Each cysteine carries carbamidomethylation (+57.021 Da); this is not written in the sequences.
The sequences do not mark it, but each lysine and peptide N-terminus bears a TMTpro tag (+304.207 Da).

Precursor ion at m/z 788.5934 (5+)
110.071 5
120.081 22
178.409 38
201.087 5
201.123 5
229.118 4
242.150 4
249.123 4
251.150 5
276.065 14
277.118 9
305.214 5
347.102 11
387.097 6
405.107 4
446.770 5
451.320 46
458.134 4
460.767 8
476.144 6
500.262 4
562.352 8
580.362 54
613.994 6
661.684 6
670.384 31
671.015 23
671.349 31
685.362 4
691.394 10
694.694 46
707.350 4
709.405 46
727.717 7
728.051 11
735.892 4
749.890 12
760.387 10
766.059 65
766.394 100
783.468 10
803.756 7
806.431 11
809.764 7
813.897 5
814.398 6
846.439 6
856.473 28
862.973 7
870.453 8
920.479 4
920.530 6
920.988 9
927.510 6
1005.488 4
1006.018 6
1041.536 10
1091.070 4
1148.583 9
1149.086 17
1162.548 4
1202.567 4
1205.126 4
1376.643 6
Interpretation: HIDIHPENTHILDGNAVDLQAECDAFEEK - confident
Modified residues: only the fixed ones
Chemical formula: C158[13C]14H266N42[15N]4O57S
Error: -2.4 ppm
Intensity explained: 87%
Protein: Glucosamine-6-phosphate deaminase 1 (GNPDA1, P46926)
Residues whose order the peaks leave open: H1-D3, P6-H10, G14-N15, A21-E22, C23-D24
Assigned peaks:
ion	m/z
imm. H	110.071
imm. F	120.081
int AE	201.087
int ID-CO	201.123
int ID	229.118
int LQ	242.150
int FE-CO	249.123
int IH	251.150
int CD	276.065
int FE	277.118
tag ion	305.214
int CDA	347.102
int ECD-H2O	387.097
int ECD	405.107
y1	451.320
b5²⁺	460.767
int AECD	476.144
b10³⁺	500.262
y2-H2O	562.352
y2	580.362
b13³⁺	613.994
b3	670.384
b15³⁺	671.015
b15³⁺ 13C	671.349
y3-H2O	691.394
b16³⁺	694.694
y3	709.405
b17³⁺	727.717
b17³⁺ 13C	728.051
b10²⁺	749.890
b18³⁺	766.059
b18³⁺ 13C	766.394
b4	783.468
b19³⁺	803.756
b11²⁺	806.431
b20³⁺	846.439
y4	856.473
b12²⁺	862.973
b13²⁺	920.479
b5	920.530
b13²⁺ 13C	920.988
y5	927.510
b15²⁺	1006.018
b16²⁺	1041.536
b17²⁺	1091.070
b18²⁺	1148.583
b18²⁺ 13C	1149.086
y7	1202.567
b19²⁺	1205.126

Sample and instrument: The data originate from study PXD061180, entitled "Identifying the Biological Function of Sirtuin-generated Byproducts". organism=Homo sapiens. The sample: strain: HCT116; material: cell lysate; extract: soluble fraction after 48-58 °C heat gradient; multiplexed treatments: water control, O-acetyl-ADP-ribose, ADP-ribose, nicotinamide, NAD, AMP (1 mM each). Protease for the digest: trypsin. MS2 spectra: HCD, acquired on Orbitrap Fusion Lumos.